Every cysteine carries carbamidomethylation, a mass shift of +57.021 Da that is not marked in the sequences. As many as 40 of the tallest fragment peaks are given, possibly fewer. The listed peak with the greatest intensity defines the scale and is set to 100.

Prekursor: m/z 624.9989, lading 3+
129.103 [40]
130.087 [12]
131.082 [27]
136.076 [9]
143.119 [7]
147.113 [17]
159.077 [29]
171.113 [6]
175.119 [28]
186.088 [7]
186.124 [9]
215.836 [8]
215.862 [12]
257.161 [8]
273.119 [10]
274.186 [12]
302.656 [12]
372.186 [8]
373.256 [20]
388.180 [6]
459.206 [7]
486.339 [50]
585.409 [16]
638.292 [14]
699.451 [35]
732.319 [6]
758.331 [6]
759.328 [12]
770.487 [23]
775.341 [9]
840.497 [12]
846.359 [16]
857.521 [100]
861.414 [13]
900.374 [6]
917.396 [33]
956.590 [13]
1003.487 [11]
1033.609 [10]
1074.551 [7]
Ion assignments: {"y1 +R": 175.12, "y2 +V": 274.19, "y3 +V": 373.26, "y4 +L": 486.34, "y5 +V": 585.41, "y6 +N": 699.45, "y7 +A": 770.49, "y8 +S": 857.52, "y9 +V": 956.59, "b2 +AS": 159.08, "b4 +GG": 273.12, "b8": 732.32, "b9 +N": 846.36, "b10 +A": 917.40, "b10^2+": 459.21, "y2-17": 257.16, "y8-17": 840.50, "b10-17": 900.37, "a2": 131.08, "int. AV-28": 143.12, "int. AV": 171.11, "int. NA": 186.09, "int. KEN": 372.19, "int. GSDK": 388.18}
Ranked matches:
1) ASGGSDKENAVSANVLVVR (confidence 99%)
Modified residues: none
Elemental formula: C77H133N25O29
Explained intensity: 71%
Backbone bonds with an ion: 13 of 18
Order not shown by the fragments: A1-S2, S5-E8

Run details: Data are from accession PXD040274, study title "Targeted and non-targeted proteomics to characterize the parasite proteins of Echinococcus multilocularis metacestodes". Sample origin: Echinococcus multilocularis. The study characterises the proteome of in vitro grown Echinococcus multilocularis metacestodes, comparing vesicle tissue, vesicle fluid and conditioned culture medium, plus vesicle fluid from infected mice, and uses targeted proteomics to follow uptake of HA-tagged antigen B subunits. Sample details: material: metacestode vesicle tissue; method: nanoLC C18, Q Exactive, data-dependent label-free. The proteins had been digested by trypsin. Ion dissociation was performed by HCD.